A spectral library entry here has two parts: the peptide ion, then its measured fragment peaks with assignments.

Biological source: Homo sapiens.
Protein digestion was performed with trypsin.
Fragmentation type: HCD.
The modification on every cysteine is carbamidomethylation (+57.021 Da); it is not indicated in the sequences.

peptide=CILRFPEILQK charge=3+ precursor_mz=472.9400
246.127 ... 100 (a2)
572.348 ... 74 (y9^2)
869.524 ... 34
643.356 ... 33
756.439 ... 32
258.145 ... 28 (y2-NH3)
916.471 ... 25 (b7)
357.224 ... 22
229.101 ... 17
526.279 ... 16 (b4-NH3)
628.890 ... 16 (y10^2)
501.341 ... 15 (y4)
388.256 ... 14 (y3)
543.307 ... 14 (b4)
257.160 ... 13 (y2-H2O)
275.171 ... 13 (y2)
274.122 ... 12 (b2)
227.102 ... 12 (int. PE)
997.584 ... 12
272.157 ... 12 (b4^2)
642.320 ... 12
466.935 ... 12 (prec-H2O^3)
841.536 ... 12
515.808 ... 11 (y8^2)
1029.555 ... 11 (b8)
727.433 ... 11 (y6)
201.105 ... 10
576.348 ... 10
563.838 ... 10 (y9-NH3^2)
673.351 ... 9 (b5-NH3)
242.149 ... 9 (int. LQ)
240.133 ... 9
253.165 ... 9
690.377 ... 9 (b5)
624.876 ... 9
340.186 ... 9 (int. PEI)
713.442 ... 8
630.385 ... 8 (y5)
529.239 ... 8
251.151 ... 7
Assignment confidence: confident, 99%

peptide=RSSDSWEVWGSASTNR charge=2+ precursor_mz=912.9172
904.409 ... 100 (prec-NH3^2)
768.372 ... 76
446.200 ... 60 (b4)
878.411 ... 54 (y8)
1379.636 ... 43 (y12)
903.912 ... 40 (prec-H2O^2)
692.339 ... 32 (y7)
977.485 ... 28 (y9)
175.119 ... 25 (y1)
831.413 ... 22
1017.487 ... 22
1106.522 ... 20 (y10)
898.413 ... 16
567.296 ... 16
897.911 ... 13
890.909 ... 12
1116.563 ... 12
1668.755 ... 12 (y15)
895.397 ... 12
947.424 ... 11 (b8)
788.397 ... 11
787.892 ... 10
848.362 ... 10 (b7)
868.420 ... 8
477.243 ... 8 (y4)
159.092 ... 8 (immonium W)
1650.730 ... 8 (b15)
674.234 ... 8
1651.708 ... 8 (y15-NH3)
635.311 ... 7 (y6)
1292.610 ... 7 (y11)
572.304 ... 7
1081.573 ... 7
429.172 ... 7 (b4-NH3)
291.167 ... 7
861.386 ... 6 (y8-NH3)
227.101 ... 6
882.900 ... 6
1001.488 ... 6
826.384 ... 6
Assignment confidence: confident, 99%

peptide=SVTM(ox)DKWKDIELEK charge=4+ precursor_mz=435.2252
159.113 ... 100 (a2)
743.441 ... 71
518.267 ... 35 (y12^3+i)
129.103 ... 29 (y1-H2O)
517.930 ... 25 (y12^3)
746.393 ... 20 (y6)
231.098 ... 18
652.349 ... 15 (y10^2)
496.931 ... 15
147.113 ... 15 (y1)
130.087 ... 12 (y1-NH3)
389.240 ... 11 (y3)
114.092 ... 11
496.597 ... 10
631.368 ... 10 (y5)
187.108 ... 10 (b2)
376.151 ... 10
610.288 ... 9
539.214 ... 8
258.145 ... 8 (y2-H2O)
214.054 ... 8
201.124 ... 8 (int. VT)
512.261 ... 8
725.866 ... 7 (y11^2)
638.284 ... 7
243.134 ... 7 (int. IE)
157.097 ... 7
185.092 ... 7
594.836 ... 6 (y9^2)
276.156 ... 6 (y2)
693.868 ... 6 (y11-CH4SO^2)
136.076 ... 6
874.487 ... 6 (y7)
672.411 ... 6
249.091 ... 6 (int. TM(ox))
500.271 ... 5 (y4-H2O)
1060.569 ... 5 (y8)
475.218 ... 5
215.139 ... 5 (int. IE-CO)
461.211 ... 5
Assignment confidence: confident, 99%

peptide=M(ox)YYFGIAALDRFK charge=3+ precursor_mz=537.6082
749.429 ... 100 (y6)
820.467 ... 93 (y7)
678.392 ... 74 (y5)
565.310 ... 51 (y4)
283.111 ... 45 (a2)
614.262 ... 35 (b5-CH4SO)
569.324 ... 34 (y10^2)
410.738 ... 32 (y7^2)
990.569 ... 29 (y9)
727.345 ... 29 (b6-CH4SO)
516.274 ... 27 (prec-CH4SO^3)
219.113 ... 24
450.282 ... 23 (y3)
375.219 ... 22 (y6^2)
650.857 ... 22 (y11^2)
495.790 ... 21 (y9^2)
832.466 ... 20
283.144 ... 18 (int. YF-CO)
474.168 ... 18 (b3)
368.160 ... 17 (int. YFG)
311.105 ... 17 (b2)
798.375 ... 16
337.118 ... 16
339.699 ... 15 (y5^2)
621.335 ... 13
1137.647 ... 12 (y10)
945.548 ... 12
692.368 ... 11
566.305 ... 11
732.394 ... 10 (y12^2)
678.263 ... 10 (b5)
311.139 ... 9 (int. YF)
299.138 ... 9
410.172 ... 9 (b3-CH4SO)
748.916 ... 9
541.206 ... 8
737.380 ... 8
699.350 ... 8
202.085 ... 8
660.384 ... 8 (y5-H2O)
Assignment confidence: confident, 99%

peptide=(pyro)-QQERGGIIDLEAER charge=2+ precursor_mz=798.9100
617.328 ... 100 (y5)
980.485 ... 95 (b9)
175.120 ... 37 (y1)
375.200 ... 33 (y3)
614.839 ... 32 (y11^2)
1222.614 ... 28 (b11)
1072.563 ... 22 (y10)
1422.702 ... 22 (b13)
790.405 ... 15
695.345 ... 15
732.356 ... 15 (y6)
129.103 ... 15
845.443 ... 14 (y7)
525.243 ... 12 (b4)
474.184 ... 12
789.911 ... 12
622.263 ... 11 (b6-NH3)
655.349 ... 11
199.786 ... 11
865.456 ... 10 (b8)
735.342 ... 10 (b7-NH3)
1015.540 ... 10 (y9)
752.374 ... 9 (b7)
199.072 ... 9
808.391 ... 8
327.131 ... 8
358.173 ... 8 (y3-NH3)
126.055 ... 7
258.110 ... 7 (int. QE)
984.485 ... 7
1093.564 ... 7 (b10)
240.099 ... 6 (b2)
287.137 ... 6 (y2-NH3)
1394.714 ... 6
1016.838 ... 6
778.404 ... 6
189.088 ... 4
762.893 ... 4
763.366 ... 4
269.126 ... 4
Assignment confidence: confident, 99%